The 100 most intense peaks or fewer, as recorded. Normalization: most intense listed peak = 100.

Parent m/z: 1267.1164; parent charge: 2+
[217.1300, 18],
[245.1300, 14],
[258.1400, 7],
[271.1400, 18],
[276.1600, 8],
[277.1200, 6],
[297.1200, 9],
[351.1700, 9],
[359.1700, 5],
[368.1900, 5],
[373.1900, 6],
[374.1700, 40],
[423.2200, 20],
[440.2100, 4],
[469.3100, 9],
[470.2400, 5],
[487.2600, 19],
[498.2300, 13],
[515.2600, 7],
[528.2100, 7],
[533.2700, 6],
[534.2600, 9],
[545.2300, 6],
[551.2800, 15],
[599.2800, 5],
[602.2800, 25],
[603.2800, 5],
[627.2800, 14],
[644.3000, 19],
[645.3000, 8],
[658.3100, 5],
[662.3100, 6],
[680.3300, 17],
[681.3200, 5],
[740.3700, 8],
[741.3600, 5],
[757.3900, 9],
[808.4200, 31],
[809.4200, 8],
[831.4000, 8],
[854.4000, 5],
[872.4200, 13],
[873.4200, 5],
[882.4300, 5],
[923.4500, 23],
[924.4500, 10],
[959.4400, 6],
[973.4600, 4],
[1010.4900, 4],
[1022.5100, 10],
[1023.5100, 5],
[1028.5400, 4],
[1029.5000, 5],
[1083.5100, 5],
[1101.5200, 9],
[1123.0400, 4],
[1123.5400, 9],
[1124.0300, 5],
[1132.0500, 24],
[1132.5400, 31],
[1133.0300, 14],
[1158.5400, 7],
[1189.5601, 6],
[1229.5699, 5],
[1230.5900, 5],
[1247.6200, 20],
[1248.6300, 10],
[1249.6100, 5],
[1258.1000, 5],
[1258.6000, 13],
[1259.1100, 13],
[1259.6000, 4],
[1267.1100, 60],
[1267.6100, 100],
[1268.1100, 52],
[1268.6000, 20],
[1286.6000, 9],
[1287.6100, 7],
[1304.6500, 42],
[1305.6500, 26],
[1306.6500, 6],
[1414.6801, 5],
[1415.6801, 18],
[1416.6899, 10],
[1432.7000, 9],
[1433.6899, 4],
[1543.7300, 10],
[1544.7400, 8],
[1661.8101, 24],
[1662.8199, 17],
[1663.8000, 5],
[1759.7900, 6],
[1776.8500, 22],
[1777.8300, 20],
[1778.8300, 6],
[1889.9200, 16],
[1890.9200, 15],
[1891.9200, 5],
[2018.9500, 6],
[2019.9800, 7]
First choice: VGNPFELDTQQGPQVDKEQFEK, probability 0.99
PTMs: none | Formula: C111H169N29O39 | Precursor error: +2.0 ppm | Share of listed intensity explained: 80% | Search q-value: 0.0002 | Organism: Rattus norvegicus | Observed mass: 2532.218 Da
Identified fragments: internal PF (245.13), y2-H2O (258.14), b3 (271.14), y2 (276.16), internal FE (277.12), b4-NH3 (351.17), internal NPF (359.17), b4 (368.19), internal PFE (374.17), y3 (423.22), internal PQVD (440.21), b5-NH3 (498.23), b5 (515.26), y4-H2O (533.27), y4-NH3 (534.26), y4 (551.28), internal PFELD (602.28), internal PFELD isotope (603.28), b6-NH3 (627.28), b6 (644.30), b6 isotope (645.30), y5-H2O (662.31), y5 (680.33), b7-NH3 (740.37), b7 (757.39), y6 (808.42), y6 isotope (809.42), y14 2+ (831.40), b8-H2O (854.40), b8 (872.42), b8 isotope (873.42), y7 (923.45), y7 isotope (924.45), b9 (973.46), y8 (1022.51), y8 isotope (1023.51), y18 2+ (1083.51), b10 (1101.52), y19-H2O 2+ (1123.04), y19-NH3 2+ (1123.54), y19 2+ (1132.05), b11 (1229.57), y10-NH3 (1230.59), y10 (1247.62), y10 isotope (1248.63), precursor-H2O 2+ (1258.10), precursor-NH3 2+ (1258.60), precursor-NH3 2+ isotope (1259.11), precursor 2+ (1267.11), precursor 2+ isotope (1267.61), precursor 2+ 2nd isotope (1268.11), b12 (1286.60), b12 isotope (1287.61), y11 (1304.65), y11 isotope (1305.65), y11 2nd isotope (1306.65), y12-H2O (1414.68), y12-NH3 (1415.68), y12-NH3 isotope (1416.69), y12 (1432.70), y13-NH3 (1543.73), y13-NH3 isotope (1544.74), y14 (1661.81), y14 isotope (1662.82), y15-NH3 (1759.79), y15 (1776.85), y16 (1889.92), y16 isotope (1890.92), y16 2nd isotope (1891.92), y17 (2018.95)

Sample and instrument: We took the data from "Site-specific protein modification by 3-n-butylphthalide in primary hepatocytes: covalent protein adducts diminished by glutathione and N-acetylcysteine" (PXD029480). The material is from Rattus norvegicus. Proteins were digested with trypsin. Source instrument: Q Exactive HF-X.